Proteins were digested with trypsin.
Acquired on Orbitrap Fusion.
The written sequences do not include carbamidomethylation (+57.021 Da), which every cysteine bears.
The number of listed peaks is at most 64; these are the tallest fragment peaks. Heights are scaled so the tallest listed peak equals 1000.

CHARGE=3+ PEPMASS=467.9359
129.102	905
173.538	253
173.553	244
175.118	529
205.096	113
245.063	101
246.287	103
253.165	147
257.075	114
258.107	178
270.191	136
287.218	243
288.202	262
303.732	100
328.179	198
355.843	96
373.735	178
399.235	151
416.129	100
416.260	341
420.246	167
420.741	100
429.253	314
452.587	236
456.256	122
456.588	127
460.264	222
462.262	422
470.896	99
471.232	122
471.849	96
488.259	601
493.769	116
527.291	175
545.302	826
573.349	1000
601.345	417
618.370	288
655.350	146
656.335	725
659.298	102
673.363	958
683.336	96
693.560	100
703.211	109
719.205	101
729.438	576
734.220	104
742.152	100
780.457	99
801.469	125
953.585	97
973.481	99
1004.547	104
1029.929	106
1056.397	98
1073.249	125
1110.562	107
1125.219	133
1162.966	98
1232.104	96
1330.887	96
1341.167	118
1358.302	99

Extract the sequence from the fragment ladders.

The neutral mass is 1400.786 Da for the 3+ precursor at m/z 467.9359.

With water plus a proton (19.018) as the starting point, the y ladder from the C-terminus reads:
y1 175.118: +156.100 = R
y2 288.202: +113.084 = L/I
y3 416.260: +128.058 = Q
y4 545.302: +129.042 = E
y5 673.363: +128.061 = Q
The last y ion falls 728.43 short of MH+, which corresponds to a gap, left open

Stepping through the b ions from the N-terminus, beginning from a proton (1.007):
b2 270.191: +269.184 = a gap, perhaps L/I + R
b? 488.259: +218.068 = a gap, perhaps A + M(+15.99), or M + S
b? 601.345: +113.086 = L/I
b? 729.438: +128.093 = K

That gives [269.184][218.068]LKQEQLR; these steps do not settle the rest. L is written for L/I.

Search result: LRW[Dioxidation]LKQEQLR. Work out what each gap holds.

LR accounts for the 269.184 gap (calc. 269.185).
W[Dioxidation] accounts for the 218.068 gap (calc. 218.069).
Total: 1400.789 Da calculated, 1400.786 Da from the precursor.

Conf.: 90%
Fragment assignments: 175.118 y1, 253.165 b2-NH3, 258.107 QE internal, 270.191 b2, 288.202 y2, 328.179 y5-H2O++, 399.235 y3-NH3, 416.260 y3, 420.246 b6-H2O++, 420.741 b6-NH3++, 429.253 b6++, 460.264 a3, 462.262 prec-NH3+++, 471.232 b3-NH3, 488.259 b3, 493.769 b7++, 527.291 y4-H2O, 545.302 y4, 573.349 a4, 601.345 b4, 655.350 y5-H2O, 656.335 y5-NH3, 673.363 y5, 729.438 b5